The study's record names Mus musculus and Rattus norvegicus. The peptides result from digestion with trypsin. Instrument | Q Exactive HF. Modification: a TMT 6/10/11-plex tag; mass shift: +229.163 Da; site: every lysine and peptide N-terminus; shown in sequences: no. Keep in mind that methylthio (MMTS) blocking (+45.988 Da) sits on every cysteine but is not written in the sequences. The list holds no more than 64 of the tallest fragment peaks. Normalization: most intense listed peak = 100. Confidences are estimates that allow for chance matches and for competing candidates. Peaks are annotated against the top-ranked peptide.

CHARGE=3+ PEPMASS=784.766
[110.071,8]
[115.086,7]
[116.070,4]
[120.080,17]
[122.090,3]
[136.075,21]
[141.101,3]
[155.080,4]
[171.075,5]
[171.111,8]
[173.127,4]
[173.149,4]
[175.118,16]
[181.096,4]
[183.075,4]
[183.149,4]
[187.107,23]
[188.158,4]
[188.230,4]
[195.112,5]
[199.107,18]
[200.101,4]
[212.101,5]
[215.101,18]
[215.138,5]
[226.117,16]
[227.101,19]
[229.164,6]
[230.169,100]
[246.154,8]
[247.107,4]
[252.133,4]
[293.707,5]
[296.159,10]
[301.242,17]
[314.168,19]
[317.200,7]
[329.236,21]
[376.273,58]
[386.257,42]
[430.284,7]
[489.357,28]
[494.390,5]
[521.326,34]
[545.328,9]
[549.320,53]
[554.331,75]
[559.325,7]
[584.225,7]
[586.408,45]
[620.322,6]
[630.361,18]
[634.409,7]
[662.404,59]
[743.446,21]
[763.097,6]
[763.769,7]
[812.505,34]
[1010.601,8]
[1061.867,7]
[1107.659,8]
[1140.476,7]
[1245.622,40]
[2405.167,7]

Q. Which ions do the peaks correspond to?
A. y1 +K (376.273), y2 +L (489.357), y3 +P (586.408), y3^2+ (293.707), y5 +PE (812.505), y7 +PT (1010.601), y8 +P (1107.659), y8^2+ (554.331), b1 +V (329.236), b2 +G (386.257), b3 +Y (549.320), b4 +I (662.404), b10 (1245.622), y8-H2O^2+ (545.328), a1 (301.242), a3 (521.326), a4 (634.409), internal PT-CO (171.111), internal PT-H2O (181.096), internal PP (195.112), internal PT (199.107), internal PQ (226.117), internal PE (227.101), internal PPT (296.159), internal PQEGGD (584.225), imm(Y) (136.075), intact tag (230.169)

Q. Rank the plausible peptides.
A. VGYIPQEGGDPPTPEPLK
Certainty: firm

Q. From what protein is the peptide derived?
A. Caveolae-associated protein 4 (Cavin4, B1PRL5, Rattus norvegicus), residues 322 to 339.

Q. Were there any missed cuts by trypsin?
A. No missed cleavages.